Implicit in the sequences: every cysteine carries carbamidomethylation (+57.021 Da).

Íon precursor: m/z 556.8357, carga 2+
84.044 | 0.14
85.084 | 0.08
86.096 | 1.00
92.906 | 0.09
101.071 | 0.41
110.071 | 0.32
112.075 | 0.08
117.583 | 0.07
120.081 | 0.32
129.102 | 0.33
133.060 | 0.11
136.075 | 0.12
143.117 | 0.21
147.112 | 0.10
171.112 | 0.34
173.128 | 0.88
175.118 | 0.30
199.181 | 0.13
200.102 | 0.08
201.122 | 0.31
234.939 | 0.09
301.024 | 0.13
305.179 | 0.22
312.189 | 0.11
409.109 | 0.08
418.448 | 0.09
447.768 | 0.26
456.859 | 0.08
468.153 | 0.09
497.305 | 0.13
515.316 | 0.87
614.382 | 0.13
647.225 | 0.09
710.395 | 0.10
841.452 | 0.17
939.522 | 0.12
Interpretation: TVQAVVPLTGK 99%
Modified residues: none | Elemental formula: C50H89N13O15 | Intensity explained: 68% | Precursor neutral mass: 1111.657 Da | Order not fixed by the main ion series: T1-V2, Q3-V5, P7-L8, T9-G10
Ion assignments:
84.044 | 0.14 imm Q-NH3
85.084 | 0.08 none
86.096 | 1.00 imm L/I
92.906 | 0.09 none
101.071 | 0.41 imm Q
110.071 | 0.32 none
112.075 | 0.08 none
117.583 | 0.07 none
120.081 | 0.32 none
129.102 | 0.33 y1-H2O
133.060 | 0.11 none
136.075 | 0.12 none
143.117 | 0.21 int AV-CO
147.112 | 0.10 y1
171.112 | 0.34 int AV
173.128 | 0.88 a2
175.118 | 0.30 none
199.181 | 0.13 none
200.102 | 0.08 int QA
201.122 | 0.31 b2
234.939 | 0.09 none
301.024 | 0.13 none
305.179 | 0.22 y3
312.189 | 0.11 int PLT
409.109 | 0.08 none
418.448 | 0.09 none
447.768 | 0.26 y9-H2O^2
456.859 | 0.08 none
468.153 | 0.09 none
497.305 | 0.13 y5-H2O
515.316 | 0.87 y5
614.382 | 0.13 y6
647.225 | 0.09 none
710.395 | 0.10 none
841.452 | 0.17 none
939.522 | 0.12 none

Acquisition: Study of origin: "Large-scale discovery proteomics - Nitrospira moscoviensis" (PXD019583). Species sampled: Nitrospira moscoviensis. Conditions of this sample: run type: fraction series; strain: M-1; genome: NZ_CP011801.1; material: cells; medium: NOB mineral salts medium with nitrite; setting: membrane bioreactor, steady state; extract: soluble protein fraction, high pH reversed-phase fractionated; fraction: high pH fraction 5. Proteolysis: trypsin. The mass spectrometer was Q Exactive.